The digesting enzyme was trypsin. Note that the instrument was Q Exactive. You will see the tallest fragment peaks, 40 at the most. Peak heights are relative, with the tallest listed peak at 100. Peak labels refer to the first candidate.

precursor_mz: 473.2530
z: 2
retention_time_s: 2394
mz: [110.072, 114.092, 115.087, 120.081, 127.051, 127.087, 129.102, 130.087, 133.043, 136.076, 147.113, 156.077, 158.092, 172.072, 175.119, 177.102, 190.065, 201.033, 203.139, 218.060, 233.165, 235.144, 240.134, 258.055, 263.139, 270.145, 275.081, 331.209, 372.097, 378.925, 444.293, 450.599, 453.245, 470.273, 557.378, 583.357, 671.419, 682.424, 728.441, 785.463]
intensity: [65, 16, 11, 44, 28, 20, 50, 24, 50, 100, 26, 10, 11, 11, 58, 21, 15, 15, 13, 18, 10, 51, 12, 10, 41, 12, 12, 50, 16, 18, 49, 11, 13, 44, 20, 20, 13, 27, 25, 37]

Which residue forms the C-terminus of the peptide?
That is arginine (R).

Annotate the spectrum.
133.043 [a1]; 158.092 [y1-NH3]; 175.119 [y1]; 190.065 [a2]; 218.060 [b2]; 275.081 [b3]; 331.209 [y3]; 372.097 [b4-NH3]; 444.293 [y4]; 557.378 [y5]; 671.419 [y6]; 728.441 [y7]; 785.463 [y8]

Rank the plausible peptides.
C(+57.02)GGNLLGVR
Confidence: secure
Could also be: none found

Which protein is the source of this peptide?
Aggrecan core protein (ACAN, F7C3C6), residues 318 to 326.

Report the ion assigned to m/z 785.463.
The ion y8 gives the peak at m/z 785.463; it corresponds to the last 8 residues (GGNLLGVR), charge 1+.

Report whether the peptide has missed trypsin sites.
No, none.